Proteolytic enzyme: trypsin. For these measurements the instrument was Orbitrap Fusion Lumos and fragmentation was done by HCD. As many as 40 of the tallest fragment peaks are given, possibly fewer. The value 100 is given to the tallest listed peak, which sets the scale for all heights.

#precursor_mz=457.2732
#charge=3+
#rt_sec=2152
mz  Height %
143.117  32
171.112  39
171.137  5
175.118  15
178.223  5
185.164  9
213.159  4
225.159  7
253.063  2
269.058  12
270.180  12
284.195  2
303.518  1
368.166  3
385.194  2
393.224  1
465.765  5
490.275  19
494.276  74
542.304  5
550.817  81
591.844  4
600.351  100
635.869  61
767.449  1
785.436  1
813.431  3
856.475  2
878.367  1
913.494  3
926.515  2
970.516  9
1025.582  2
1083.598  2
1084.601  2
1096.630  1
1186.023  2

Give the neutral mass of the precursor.
Subtract 1.00728 from the m/z and multiply the result by 3: 1368.798 Da.

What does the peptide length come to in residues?
The peptide is 13 residues long.

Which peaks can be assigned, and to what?
y1 at 175.118, y3 at 393.224, y4 at 490.275, y8++ at 465.765, y9++ at 494.276, y10++ at 550.817, y11++ at 600.351, y12++ at 635.869, b2 at 171.112, b3 at 270.180, b8 at 767.449, y7-NH3 at 856.475, y8-NH3 at 913.494, y9-NH3 at 970.516, y10-NH3 at 1083.598, y10-NH3++ at 542.304, y11-NH3++ at 591.844, a2 at 143.117, internal-VL-CO at 185.164, internal-VL at 213.159, internal-AVL at 284.195, internal-GGNR at 385.194, y10-NH3 13C at 1084.601

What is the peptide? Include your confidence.
  VAVLGGNRIPFAR - 99%

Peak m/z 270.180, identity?
The identity of the m/z 270.180 peak is b3: the first 3 residues (VAV), charge 1+.

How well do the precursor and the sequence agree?
The calculated m/z comes out at 457.2736, for an error of -0.9 ppm.

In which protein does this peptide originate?
3-ketoacyl-CoA thiolase (MSMEG_0373, A0QPE8), residues 9 to 21.